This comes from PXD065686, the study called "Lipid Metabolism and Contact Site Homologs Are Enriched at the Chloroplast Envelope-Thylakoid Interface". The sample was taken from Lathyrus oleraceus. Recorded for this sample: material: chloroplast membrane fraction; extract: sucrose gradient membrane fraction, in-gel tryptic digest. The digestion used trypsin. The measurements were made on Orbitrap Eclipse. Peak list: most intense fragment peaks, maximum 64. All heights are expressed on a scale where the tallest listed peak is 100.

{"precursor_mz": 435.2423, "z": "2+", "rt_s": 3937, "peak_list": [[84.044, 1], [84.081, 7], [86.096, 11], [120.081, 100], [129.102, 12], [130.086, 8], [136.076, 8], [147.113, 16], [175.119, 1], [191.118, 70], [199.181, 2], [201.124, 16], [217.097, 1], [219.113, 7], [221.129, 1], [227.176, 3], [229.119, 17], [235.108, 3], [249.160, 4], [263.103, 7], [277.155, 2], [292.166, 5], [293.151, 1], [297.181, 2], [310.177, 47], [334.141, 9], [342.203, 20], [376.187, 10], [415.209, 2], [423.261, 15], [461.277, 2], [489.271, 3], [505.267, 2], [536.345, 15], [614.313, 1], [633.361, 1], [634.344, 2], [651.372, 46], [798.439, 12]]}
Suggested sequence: AFDLLYK
Match probability: 99%
Molecular formula: C43H64N8O11; Bonds covered: 6 of 6; Measured neutral mass: 868.470 Da
Identified fragments:
120.081	F immonium
191.118	a(2)
310.177	y(2)
651.372	y(5)
342.203	internal DLL
229.119	internal DL
201.124	internal DL-CO
147.113	y(1)
423.261	y(3)
536.345	y(4)
798.439	y(6)
129.102	y(1)-H2O
86.096	L/I immonium
376.187	internal FDL
334.141	b(3)
136.076	Y immonium
130.086	y(1)-NH3
84.081	K-NH3 immonium
219.113	b(2)
263.103	internal FD
292.166	y(2)-H2O
249.160	internal LY-CO
489.271	internal FDLL
227.176	internal LL
235.108	internal FD-CO
277.155	internal LY
199.181	internal LL-CO
505.267	internal DLLY
634.344	y(5)-NH3
293.151	y(2)-NH3
633.361	y(5)-H2O